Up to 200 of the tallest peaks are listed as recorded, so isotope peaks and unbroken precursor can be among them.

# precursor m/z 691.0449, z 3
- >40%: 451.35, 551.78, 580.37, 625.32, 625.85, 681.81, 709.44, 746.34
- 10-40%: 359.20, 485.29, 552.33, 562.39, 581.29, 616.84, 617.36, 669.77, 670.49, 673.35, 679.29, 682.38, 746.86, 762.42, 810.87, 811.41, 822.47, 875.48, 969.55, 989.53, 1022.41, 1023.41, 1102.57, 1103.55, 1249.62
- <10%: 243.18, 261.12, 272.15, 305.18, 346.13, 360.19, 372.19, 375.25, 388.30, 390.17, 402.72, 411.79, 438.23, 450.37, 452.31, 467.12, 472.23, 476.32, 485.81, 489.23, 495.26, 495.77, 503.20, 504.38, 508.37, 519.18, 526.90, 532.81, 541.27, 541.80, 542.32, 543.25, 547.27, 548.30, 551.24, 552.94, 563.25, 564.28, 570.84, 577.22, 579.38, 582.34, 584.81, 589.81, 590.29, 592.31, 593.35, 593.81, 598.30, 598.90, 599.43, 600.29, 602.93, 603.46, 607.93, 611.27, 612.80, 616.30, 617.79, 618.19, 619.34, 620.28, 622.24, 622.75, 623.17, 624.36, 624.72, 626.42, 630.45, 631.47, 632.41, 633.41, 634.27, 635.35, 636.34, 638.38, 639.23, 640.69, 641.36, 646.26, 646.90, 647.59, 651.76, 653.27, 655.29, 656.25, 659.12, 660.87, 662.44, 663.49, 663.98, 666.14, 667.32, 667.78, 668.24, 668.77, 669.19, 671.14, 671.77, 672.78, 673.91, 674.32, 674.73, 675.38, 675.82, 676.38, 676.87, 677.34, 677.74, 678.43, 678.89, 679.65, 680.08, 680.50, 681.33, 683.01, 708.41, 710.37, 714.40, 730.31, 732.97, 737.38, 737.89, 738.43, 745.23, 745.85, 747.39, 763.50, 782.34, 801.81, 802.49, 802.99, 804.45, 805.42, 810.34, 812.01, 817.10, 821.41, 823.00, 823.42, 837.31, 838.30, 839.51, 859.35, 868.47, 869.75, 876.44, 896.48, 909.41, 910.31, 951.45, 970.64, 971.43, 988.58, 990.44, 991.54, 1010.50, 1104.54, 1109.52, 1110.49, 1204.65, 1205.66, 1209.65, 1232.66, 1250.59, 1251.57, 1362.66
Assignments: y1 451.35; y1 iso1 452.31; y5²⁺ 485.29; b2 504.38; b7²⁺ 551.78; y2-H2O 562.39; y2-H2O iso1 563.25; y2 580.37; y2 iso1 581.29; b3-NH3 or b8-H2O²⁺ 616.30; b8²⁺ 625.32; b3 633.41; b3 iso1 634.27; b9-H2O²⁺ 673.35; b9²⁺ 681.81; y3 709.44; y3 iso1 710.37; b10²⁺ 746.34; b4 762.42; b4 iso1 763.50; b11²⁺ 810.87; y4 822.47; b5 875.48; b5 iso1 876.44; y5 969.55; y5 iso1 970.64; b6 989.53; b6 iso1 990.44; b7 1102.57; b7 iso1 1103.55; b8 1249.62; b8 iso1 1250.59; b9 1362.66
Rank 1: (+304.21)-AQEELNLM(+15.99)LEEK(+304.21) (99%)
Modifications: a TMTpro tag on the N-terminus, oxidation on M8 and a TMTpro tag on K12
Chemical formula: C77[13C]14H153N17[15N]4O30S
Calculated mass: 2070.1164 Da
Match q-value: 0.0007
Protein match: Dynamin-binding protein (DNMBP, Q6XZF7)
Position in protein: 711-722

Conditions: Species: Homo sapiens. Sample details: strain: Ramos; material: cells; extract: streptavidin enrichment of probe-labelled proteins (protein-directed ABPP); method: TMT multiplex, MS3, Orbitrap; multiplexed conditions: DMSO or competitors FWG-1A, FWG-1B, FWG-2A, FWG-2B (50 µM, 3 h) followed by alkyne probes FWG-3A, FWG-3B, FWG-4A, FWG-4B (10 µM, 1 h); fraction: 05. Protease used: trypsin. Fragmentation was done with CID. MS2 resolution: low (0.5 m/z tolerance).